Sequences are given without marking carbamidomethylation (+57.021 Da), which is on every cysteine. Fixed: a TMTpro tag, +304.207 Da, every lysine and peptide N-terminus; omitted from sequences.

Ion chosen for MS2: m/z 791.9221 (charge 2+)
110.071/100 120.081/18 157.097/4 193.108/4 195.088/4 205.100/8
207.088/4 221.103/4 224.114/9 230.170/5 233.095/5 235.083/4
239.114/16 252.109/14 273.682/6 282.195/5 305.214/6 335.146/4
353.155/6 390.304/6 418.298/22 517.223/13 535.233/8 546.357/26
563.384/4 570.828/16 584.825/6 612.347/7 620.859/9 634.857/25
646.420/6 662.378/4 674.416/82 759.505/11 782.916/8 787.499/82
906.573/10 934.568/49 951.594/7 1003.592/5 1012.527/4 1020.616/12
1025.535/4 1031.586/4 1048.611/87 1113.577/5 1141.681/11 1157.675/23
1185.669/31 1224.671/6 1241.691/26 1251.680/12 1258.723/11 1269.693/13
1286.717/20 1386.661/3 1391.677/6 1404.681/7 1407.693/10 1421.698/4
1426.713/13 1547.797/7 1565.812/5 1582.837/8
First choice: LQQLFNHTMF
Chance of being right: 99%
Formula: C67[13C]7H112N16[15N]2O18S
Residues the ladder does not order: M9-F10
Peaks accounted for:
110.071/100 [immonium H] 120.081/18 [immonium F] 157.097/4 [unknown] 193.108/4 [unknown] 195.088/4 [unknown] 205.100/8 [int. TM-CO]
207.088/4 [unknown] 221.103/4 [int. HT-H2O] 224.114/9 [int. NH-CO] 230.170/5 [unknown] 233.095/5 [int. TM] 235.083/4 [unknown]
239.114/16 [int. HT] 252.109/14 [int. NH] 273.682/6 [unknown] 282.195/5 [unknown] 305.214/6 [cleaved tag] 335.146/4 [int. NHT-H2O]
353.155/6 [int. NHT] 390.304/6 [a1] 418.298/22 [b1] 517.223/13 [y4-H2O] 535.233/8 [y4] 546.357/26 [b2]
563.384/4 [unknown] 570.828/16 [unknown] 584.825/6 [b7-NH3++] 612.347/7 [unknown] 620.859/9 [unknown] 634.857/25 [b8-H2O++]
646.420/6 [a3] 662.378/4 [unknown] 674.416/82 [b3] 759.505/11 [a4] 782.916/8 [precursor-H2O++] 787.499/82 [b4]
906.573/10 [a5] 934.568/49 [b5] 951.594/7 [unknown] 1003.592/5 [unknown] 1012.527/4 [unknown] 1020.616/12 [a6]
1025.535/4 [unknown] 1031.586/4 [b6-NH3] 1048.611/87 [b6] 1113.577/5 [unknown] 1141.681/11 [unknown] 1157.675/23 [a7]
1185.669/31 [b7] 1224.671/6 [unknown] 1241.691/26 [unknown] 1251.680/12 [unknown] 1258.723/11 [a8] 1269.693/13 [b8-NH3]
1286.717/20 [b8] 1386.661/3 [unknown] 1391.677/6 [unknown] 1404.681/7 [unknown] 1407.693/10 [unknown] 1421.698/4 [unknown]
1426.713/13 [unknown] 1547.797/7 [unknown] 1565.812/5 [unknown] 1582.837/8 [precursor]

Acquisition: Taxonomy: Rattus norvegicus. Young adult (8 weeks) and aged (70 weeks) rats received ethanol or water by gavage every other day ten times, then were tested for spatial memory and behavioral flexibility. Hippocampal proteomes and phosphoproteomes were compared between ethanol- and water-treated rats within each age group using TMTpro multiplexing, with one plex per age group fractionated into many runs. The digest was prepared with trypsin. Instrument for these spectra: Q Exactive HF.